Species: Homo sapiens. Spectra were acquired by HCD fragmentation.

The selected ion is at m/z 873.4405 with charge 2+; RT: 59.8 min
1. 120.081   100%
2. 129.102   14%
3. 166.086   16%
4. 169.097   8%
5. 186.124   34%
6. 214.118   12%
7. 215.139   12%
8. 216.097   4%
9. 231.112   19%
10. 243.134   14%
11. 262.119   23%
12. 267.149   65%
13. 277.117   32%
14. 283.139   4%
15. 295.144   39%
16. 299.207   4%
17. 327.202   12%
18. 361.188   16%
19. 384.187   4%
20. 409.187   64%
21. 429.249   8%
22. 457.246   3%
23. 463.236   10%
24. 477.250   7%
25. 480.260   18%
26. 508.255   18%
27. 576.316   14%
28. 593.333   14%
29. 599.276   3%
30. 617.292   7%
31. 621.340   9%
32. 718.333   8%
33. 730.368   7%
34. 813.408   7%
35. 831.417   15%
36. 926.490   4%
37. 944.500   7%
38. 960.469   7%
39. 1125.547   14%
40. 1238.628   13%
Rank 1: FFNVLTTNTDGKIEF
Certainty: 90%
Intensity explained: 77% | Bonds covered: 6 of 14 | Protein: Gamma-glutamyl hydrolase (GGH, Q92820) | Residues: 213-227
Ions assigned: imm F (120.08) | y1 (166.09) | internal GK (186.12) | internal NV (214.12) | internal LT (215.14) | internal TN (216.10) | internal IE (243.13) | internal FN (262.12) | a2 (267.15) | y2-H2O (277.12) | b2 (295.14) | internal GKI (299.21) | internal NVL (327.20) | internal FNV (361.19) | b3 (409.19) | a4 (480.26) | b4 (508.26) | y5 (593.33) | b5 (621.34) | y10 (1125.55) | y11 (1238.63)